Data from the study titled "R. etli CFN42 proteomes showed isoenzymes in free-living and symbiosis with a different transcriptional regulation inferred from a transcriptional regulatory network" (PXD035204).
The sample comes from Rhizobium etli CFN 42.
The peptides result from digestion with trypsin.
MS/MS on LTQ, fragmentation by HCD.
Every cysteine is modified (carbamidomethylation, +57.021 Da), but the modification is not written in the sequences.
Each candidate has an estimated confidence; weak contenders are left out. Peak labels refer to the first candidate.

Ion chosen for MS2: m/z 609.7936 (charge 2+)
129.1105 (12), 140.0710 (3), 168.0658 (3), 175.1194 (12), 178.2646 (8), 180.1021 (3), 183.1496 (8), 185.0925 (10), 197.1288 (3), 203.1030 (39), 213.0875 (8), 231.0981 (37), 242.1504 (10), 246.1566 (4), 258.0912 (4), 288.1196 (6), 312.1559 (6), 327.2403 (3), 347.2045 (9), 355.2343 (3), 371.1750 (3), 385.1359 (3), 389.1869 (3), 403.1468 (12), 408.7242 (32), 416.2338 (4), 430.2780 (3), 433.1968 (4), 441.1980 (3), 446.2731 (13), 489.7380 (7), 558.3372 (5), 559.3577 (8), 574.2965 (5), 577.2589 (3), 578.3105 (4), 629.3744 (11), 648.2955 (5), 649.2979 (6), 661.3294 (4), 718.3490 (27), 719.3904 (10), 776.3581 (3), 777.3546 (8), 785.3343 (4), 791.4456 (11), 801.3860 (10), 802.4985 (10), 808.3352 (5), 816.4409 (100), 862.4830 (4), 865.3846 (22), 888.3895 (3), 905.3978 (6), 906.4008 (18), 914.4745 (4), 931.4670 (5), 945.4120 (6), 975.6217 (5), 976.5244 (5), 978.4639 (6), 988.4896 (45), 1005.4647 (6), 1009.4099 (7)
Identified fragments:
- y1+ +R, 175.1194
- y2+ +A, 246.1566
- y3+ +T, 347.2045
- y4+ +V, 446.2731
- y5+ +I, 559.3577
- y6+ +C, 719.3904
- y7+ +P, 816.4409
- y7++, 408.7242
- y8+ +D, 931.4670
- y9+ +G, 988.4896
- b2+ +TE, 231.0981
- b3+ +G, 288.1196
- b4+ +D, 403.1468
- b2-H2O+, 213.0875
- b4-H2O+, 385.1359
- a2+, 203.1030
- internal-PC, 258.0912
- internal-PCI, 371.1750
Match: TEGDPCIVTAR 99%
PTMs: only the fixed ones
Chemical formula: C49H83N15O19S
Theoretical neutral mass: 1217.5710 Da
Precursor error: +1.3 ppm
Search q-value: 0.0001
From protein: Hypothetical conserved protein (RHE_CH00104, Q2KE07)
Residues: 135-145
Likely interfering peptide: AGIIM(ox)GSGGPSTR (2+), giving b3+ 242.1504, b4+ 355.2343, y6+ 574.2965, y7+ 661.3294, y8+ 718.3490, y9+ 865.3846, y10+ 978.4639